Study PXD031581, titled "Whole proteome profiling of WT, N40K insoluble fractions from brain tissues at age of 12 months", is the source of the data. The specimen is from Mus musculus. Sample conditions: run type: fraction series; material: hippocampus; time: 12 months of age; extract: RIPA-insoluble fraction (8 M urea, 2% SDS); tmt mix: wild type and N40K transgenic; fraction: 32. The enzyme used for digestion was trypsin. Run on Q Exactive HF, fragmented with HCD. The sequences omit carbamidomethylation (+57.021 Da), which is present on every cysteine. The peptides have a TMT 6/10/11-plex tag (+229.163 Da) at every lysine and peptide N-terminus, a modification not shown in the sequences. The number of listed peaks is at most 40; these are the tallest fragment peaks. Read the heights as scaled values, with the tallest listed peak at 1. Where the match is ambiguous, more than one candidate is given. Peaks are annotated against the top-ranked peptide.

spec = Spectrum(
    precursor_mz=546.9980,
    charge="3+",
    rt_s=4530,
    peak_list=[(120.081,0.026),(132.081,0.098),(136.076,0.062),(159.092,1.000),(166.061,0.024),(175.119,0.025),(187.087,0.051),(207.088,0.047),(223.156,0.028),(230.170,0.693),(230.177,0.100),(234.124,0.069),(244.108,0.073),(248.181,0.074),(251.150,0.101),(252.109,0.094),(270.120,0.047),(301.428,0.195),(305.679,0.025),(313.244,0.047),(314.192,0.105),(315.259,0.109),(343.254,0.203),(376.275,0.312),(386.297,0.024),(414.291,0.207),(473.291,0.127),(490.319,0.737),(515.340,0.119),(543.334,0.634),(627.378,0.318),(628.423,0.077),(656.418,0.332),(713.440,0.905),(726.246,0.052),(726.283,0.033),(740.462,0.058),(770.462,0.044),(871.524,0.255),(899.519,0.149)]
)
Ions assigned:
* 376.275 = y1 +K
* 490.319 = y2 +N
* 627.378 = y3 +H
* 314.192 = y3^2
* 740.462 = y4 +L
* 343.254 = b1 +L
* 414.291 = b2 +A
* 543.334 = b3 +E
* 656.418 = b4 +L
* 713.440 = b5 +G
* 899.519 = b6 +W
* 473.291 = y2-17
* 305.679 = y3-17^2
* 315.259 = a1
* 386.297 = a2
* 515.340 = a3
* 628.423 = a4
* 871.524 = a6
* 223.156 = internal LH-28
* 244.108 = internal GW
* 251.150 = internal LH
* 252.109 = internal HN
* 159.092 = W immonium
* 230.170 = intact tag
Call: LAELGWLHNK (near certain, 99%)
Elemental formula: C71[13C]8H125N17[15N]2O18; Monoisotopic mass: 1637.9659 Da; Precursor mass error: +3.8 ppm; Share of listed intensity explained: 87%; Bond coverage: 9 of 9; Protein's organism: Mus musculus; Observed mass: 1637.972 Da; Stretches of unproven order: none